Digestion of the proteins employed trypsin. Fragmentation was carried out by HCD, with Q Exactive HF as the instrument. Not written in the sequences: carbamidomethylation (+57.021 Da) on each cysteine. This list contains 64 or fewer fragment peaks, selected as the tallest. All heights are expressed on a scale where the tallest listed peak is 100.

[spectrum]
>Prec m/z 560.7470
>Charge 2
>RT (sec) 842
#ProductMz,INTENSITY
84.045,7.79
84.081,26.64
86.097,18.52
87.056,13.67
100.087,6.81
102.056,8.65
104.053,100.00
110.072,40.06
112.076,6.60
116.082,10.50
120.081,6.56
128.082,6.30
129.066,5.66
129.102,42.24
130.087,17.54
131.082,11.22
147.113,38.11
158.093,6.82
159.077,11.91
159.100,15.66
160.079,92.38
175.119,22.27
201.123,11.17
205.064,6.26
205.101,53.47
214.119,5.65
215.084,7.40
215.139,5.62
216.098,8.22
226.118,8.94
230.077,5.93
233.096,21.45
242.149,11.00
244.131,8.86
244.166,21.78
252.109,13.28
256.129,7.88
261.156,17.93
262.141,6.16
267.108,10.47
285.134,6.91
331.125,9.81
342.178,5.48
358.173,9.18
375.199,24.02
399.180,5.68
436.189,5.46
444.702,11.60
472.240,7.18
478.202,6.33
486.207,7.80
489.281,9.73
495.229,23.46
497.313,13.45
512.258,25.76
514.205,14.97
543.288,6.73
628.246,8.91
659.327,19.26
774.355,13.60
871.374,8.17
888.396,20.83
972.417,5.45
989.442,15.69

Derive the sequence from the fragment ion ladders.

At charge 2+, a precursor m/z of 560.7470 gives a neutral mass of 1119.479 Da.

y series, read from the C-terminus, starting from water plus a proton (19.018):
y1 147.113: +128.095 = K
y2 261.156: +114.043 = N
y3 375.199: +114.043 = N
y4 512.258: +137.059 = H
y5 659.327: +147.069 = F
y6 774.355: +115.028 = D
y7 888.396: +114.041 = N
y8 989.442: +101.046 = T
From the last y ion to the intact peptide (MH+): 131.04 = M

matched_peptide = MTNDFHNNK; calculated_mass = 1119.477 Da.

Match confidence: 99%
Fragment matches: imm M (104.053), a2+ (205.101), y1-H2O+ (129.102), imm H (110.072), y1+ (147.113), imm K-NH3 (84.081), y4+ (512.258), y3+ (375.199), y8++ (495.229), b2+ (233.096), y7+ (888.396), y5+ (659.327), y2+ (261.156), y1-NH3+ (130.087), y8+ (989.442), int NDFH (514.205), imm N (87.056), y6+ (774.355), int HN (252.109), y7++ (444.702), int TND (331.125), y3-NH3+ (358.173), y2-NH3+ (244.131), int TN (216.098), y7-NH3+ (871.374), b2-H2O+ (215.084), int FH (285.134), imm F (120.081), int ND (230.077), int FHN (399.180), y7-NH3++ (436.189), y8-NH3+ (972.417)